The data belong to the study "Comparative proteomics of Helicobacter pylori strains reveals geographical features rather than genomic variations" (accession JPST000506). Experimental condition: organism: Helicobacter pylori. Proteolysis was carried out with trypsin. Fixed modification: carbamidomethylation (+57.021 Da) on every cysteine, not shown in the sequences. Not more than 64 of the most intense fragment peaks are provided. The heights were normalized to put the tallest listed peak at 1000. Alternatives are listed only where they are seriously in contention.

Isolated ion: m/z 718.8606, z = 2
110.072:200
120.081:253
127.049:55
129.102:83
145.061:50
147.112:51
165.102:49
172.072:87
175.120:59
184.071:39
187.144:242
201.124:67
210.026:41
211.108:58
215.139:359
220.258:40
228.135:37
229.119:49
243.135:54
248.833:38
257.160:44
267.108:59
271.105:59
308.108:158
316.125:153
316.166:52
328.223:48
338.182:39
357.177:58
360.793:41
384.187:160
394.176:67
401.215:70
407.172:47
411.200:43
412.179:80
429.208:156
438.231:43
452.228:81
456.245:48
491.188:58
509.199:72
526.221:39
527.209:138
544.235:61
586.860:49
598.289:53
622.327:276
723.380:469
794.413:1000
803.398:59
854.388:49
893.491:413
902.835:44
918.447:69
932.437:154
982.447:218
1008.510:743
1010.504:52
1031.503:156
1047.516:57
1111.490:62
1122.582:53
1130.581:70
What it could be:
1. GSGNLDVATGLNYR - confident
Molecular formula: C60H97N19O22
Intensity explained: 54%
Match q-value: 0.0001
Precursor neutral mass: 1435.707 Da
Order not shown by the fragments: G1-S2, G3-N4, G10-L11
Peak assignments: b2-H2O (127.05); b2 (145.06); int(GN) (172.07); y1 (175.12); b3-H2O (184.07); int(LD-CO) (201.12); int(NL) (228.14); int(LD) (229.12); b4 (316.13); y2 (338.18); a5 (401.22); b5-H2O (411.20); b5-NH3 (412.18); b5 (429.21); y3 (452.23); b6-H2O (526.22); b6-NH3 (527.21); b6 (544.24); y5 (622.33); y6 (723.38); y7 (794.41); y8 (893.49); y9 (1008.51)